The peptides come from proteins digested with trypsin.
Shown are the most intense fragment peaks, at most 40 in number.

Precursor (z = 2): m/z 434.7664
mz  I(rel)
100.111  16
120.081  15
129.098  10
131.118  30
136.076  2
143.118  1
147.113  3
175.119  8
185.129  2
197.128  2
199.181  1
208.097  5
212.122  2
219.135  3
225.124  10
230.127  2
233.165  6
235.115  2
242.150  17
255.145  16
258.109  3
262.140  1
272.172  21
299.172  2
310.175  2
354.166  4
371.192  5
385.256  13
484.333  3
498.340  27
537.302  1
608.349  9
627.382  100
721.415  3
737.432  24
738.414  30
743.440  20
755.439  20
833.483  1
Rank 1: LQEILPR (0.99)
Modifications: none | Molecular formula: C39H69N11O11 | Monoisotopic mass: 867.5178 Da | Precursor mass error: +0.5 ppm | Share of listed intensity explained: 67% | Cleavages seen: 6 of 6 | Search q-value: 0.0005 | Neutral mass: 867.518 Da | Residues the ladder does not order: none
Fragment annotation:
| m/z | ion |
|---|---|
| 627.382 | y5 |
| 738.414 | y6-NH3 |
| 498.340 | y4 |
| 737.432 | y6-H2O |
| 272.172 | y2 |
| 755.439 | y6 |
| 242.150 | b2 |
| 255.145 | y2-NH3 |
| 385.256 | y3 |
| 225.124 | b2-NH3 |
| 175.119 | y1 |
| 371.192 | b3 |
| 354.166 | b3-NH3 |
| 258.109 | internal-QE |